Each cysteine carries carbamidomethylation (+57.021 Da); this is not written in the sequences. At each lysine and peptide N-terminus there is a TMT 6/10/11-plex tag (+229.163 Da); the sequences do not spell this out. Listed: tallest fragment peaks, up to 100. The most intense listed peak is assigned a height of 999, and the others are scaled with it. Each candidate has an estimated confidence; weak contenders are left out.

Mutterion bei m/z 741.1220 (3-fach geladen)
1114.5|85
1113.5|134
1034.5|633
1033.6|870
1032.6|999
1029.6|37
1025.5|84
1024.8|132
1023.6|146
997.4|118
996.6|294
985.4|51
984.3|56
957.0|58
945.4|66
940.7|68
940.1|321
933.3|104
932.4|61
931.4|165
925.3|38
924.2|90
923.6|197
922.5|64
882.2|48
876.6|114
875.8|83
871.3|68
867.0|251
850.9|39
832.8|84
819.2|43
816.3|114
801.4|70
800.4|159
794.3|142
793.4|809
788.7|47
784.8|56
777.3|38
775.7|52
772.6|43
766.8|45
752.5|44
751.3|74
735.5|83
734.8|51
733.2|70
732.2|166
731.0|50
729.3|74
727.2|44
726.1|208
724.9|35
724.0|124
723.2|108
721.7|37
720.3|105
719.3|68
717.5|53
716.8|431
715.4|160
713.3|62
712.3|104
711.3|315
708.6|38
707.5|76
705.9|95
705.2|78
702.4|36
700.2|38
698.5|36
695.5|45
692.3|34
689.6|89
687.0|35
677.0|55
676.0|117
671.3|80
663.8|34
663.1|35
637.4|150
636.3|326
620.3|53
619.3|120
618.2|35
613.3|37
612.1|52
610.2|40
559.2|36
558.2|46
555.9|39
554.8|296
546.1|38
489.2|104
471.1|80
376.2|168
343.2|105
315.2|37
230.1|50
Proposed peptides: {"LQSLEAIEKDFLK": "99%"}
Modified residues: only the fixed ones; Calculated monoisotopic mass: 2220.3338 Da; Error: +4.7 ppm; Intensity explained: 34%; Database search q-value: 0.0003; Species: Homo sapiens; Order taken from the database: I7-E8
Fragment assignments:
mz,ion
315.2,a1
343.2,b1
376.2,y1
489.2,y2
554.8,y5^2
558.2,b3
619.3,y6^2 or y3-NH3
636.3,y3
637.4,y3 M+1
671.3,b4
676.0,y7^2
711.3,y8^2
751.3,y4
793.4,b10^2
800.4,b5
801.4,b5 M+1
832.8,y10^2
867.0,b11^2 or y11-H2O^2
871.3,b6
875.8,y11^2
923.6,b12^2
940.1,y12^2
1113.5,b8
1114.5,b8 M+1

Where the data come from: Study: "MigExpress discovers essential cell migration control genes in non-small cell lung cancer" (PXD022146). The origin of the sample is Homo sapiens. The digestion used trypsin. Spectra were acquired by CID fragmentation; the instrument was Orbitrap Fusion Lumos. Low-resolution MS/MS; allow 0.5 m/z on fragment masses.